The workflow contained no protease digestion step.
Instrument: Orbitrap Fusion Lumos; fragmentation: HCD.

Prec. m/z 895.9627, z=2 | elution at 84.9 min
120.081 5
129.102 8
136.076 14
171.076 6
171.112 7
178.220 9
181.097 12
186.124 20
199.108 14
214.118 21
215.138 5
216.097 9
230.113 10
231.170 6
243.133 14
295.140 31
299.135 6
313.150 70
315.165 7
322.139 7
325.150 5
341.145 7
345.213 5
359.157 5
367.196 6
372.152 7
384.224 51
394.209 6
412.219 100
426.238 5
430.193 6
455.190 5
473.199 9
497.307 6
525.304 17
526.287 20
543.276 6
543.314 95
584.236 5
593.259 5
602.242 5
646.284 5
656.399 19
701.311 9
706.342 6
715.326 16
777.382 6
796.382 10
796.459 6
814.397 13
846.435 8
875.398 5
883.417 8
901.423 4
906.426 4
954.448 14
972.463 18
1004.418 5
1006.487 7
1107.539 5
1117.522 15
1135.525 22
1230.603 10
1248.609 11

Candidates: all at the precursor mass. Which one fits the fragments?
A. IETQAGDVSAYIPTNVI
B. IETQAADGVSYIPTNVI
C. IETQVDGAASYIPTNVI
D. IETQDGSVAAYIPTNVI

Candidate A.

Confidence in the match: high
Ions assigned: 136.076 (imm(Y)); 215.138 (a2); 231.170 (y2); 243.133 (b2); 295.140 (internal-PTN-H2O); 313.150 (internal-PTN); 315.165 (internal-TNV); 322.139 (internal-SAY); 341.145 (internal-ETQ-H2O); 345.213 (y3); 359.157 (internal-ETQ); 372.152 (internal-QAGD); 412.219 (internal-PTNV); 430.193 (internal-ETQA); 525.304 (y5-H2O); 526.287 (y5-NH3); 543.276 (b5); 543.314 (y5); 656.399 (y6); 715.326 (b7); 796.382 (b8-H2O); 814.397 (b8); 883.417 (b9-H2O); 901.423 (b9); 954.448 (b10-H2O); 972.463 (b10); 1117.522 (b11-H2O); 1135.525 (b11); 1230.603 (b12-H2O); 1248.609 (b12)